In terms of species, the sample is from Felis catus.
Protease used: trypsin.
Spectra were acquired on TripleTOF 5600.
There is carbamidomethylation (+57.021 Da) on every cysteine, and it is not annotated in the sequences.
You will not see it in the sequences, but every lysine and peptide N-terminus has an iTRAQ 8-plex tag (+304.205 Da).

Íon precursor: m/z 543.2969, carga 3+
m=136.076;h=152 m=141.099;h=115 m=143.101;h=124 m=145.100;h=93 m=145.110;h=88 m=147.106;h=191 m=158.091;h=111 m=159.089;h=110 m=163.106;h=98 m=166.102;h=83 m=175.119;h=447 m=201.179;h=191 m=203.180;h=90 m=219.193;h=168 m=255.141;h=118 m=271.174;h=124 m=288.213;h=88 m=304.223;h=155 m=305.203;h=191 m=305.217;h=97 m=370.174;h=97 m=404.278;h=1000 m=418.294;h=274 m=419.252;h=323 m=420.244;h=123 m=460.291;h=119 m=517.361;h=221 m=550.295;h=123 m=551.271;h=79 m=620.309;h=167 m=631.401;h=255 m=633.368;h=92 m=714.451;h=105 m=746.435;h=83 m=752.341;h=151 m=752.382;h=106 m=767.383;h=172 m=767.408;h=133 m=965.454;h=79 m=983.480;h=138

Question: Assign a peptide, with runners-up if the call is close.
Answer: VLQSEFCTAIR 99%

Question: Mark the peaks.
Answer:
| m/z | ion |
|---|---|
| 175.119 | y1 +R |
| 460.291 | y4 +TAI |
| 620.309 | y5 +C |
| 767.383 | y6 +F |
| 983.480 | y8 +SE |
| 404.278 | b1 +V |
| 517.361 | b2 +L |
| 158.091 | y1-NH3 |
| 271.174 | y2-NH3 |
| 965.454 | y8-H2O |
| 714.451 | b4-H2O |

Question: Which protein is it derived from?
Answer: Protein lin-7 homolog (LIN7A, A0ABI7X6I7), residues 56 to 66.